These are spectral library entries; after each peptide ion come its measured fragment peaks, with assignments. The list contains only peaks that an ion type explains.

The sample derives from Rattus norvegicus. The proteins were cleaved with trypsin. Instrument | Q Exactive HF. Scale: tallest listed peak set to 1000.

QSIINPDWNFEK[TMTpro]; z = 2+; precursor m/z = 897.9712
- 120.081:104 (imm F)
- 159.092:87 (imm W)
- 188.103:81 (a2)
- 198.087:234 (b2-H2O)
- 213.087:95 (int. PD)
- 216.098:300 (b2)
- 228.134:107 (int. IN)
- 305.214:143 (cleaved tag)
- 311.171:406 (b3-H2O)
- 329.182:371 (b3)
- 451.320:503 (y1)
- 513.209:94 (int. NPDW)
- 538.299:102 (b5-H2O)
- 580.363:375 (y2)
- 727.431:473 (y3)
- 841.474:489 (y4)
- 1027.554:419 (y5)
- 1142.580:129 (y6)
- 1222.608:94 (y7-NH3)
- 1239.633:1000 (y7)
- 1353.676:235 (y8)
Match confidence: 0.99